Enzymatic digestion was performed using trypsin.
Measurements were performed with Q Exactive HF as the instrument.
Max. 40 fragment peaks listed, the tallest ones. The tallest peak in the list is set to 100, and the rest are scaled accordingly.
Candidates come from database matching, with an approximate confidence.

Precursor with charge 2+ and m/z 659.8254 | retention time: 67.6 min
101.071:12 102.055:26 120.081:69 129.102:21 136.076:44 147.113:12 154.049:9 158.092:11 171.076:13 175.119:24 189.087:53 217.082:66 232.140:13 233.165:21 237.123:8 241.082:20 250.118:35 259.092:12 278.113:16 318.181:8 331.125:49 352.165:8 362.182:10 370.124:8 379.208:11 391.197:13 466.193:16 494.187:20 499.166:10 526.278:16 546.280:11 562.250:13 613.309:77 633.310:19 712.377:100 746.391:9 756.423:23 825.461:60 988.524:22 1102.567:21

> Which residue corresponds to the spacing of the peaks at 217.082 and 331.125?
The distance between the peaks is 114.043, which fits the residue mass of asparagine (N), 114.043.

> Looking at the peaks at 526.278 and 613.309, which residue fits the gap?
The step is 87.031; serine (S) has residue mass 87.032 and matches it.

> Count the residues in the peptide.
Number of residues: 11.

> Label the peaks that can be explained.
175.119 (y1+); 232.140 (y2+); 379.208 (y3+); 526.278 (y4+); 613.309 (y5+); 712.377 (y6+); 825.461 (y7+); 988.524 (y8+); 1102.567 (y9+); 217.082 (b2+); 331.125 (b3+); 494.187 (b4+); 158.092 (y1-NH3+); 362.182 (y3-NH3+); 189.087 (a2+); 466.193 (a4+); 250.118 (int. NY-CO); 278.113 (int. NY); 352.165 (int. FFG); 391.197 (int. NYL); 102.055 (Imm-E); 120.081 (Imm-F); 136.076 (Imm-Y)

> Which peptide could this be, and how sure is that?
{"SENYLVSFFGR": 0.99}

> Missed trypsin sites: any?
There are none.

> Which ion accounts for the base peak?
At m/z 712.377 the ion is y6+, which denotes the last 6 residues (VSFFGR), charge 1+.

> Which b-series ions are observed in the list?
b2, b3 and b4.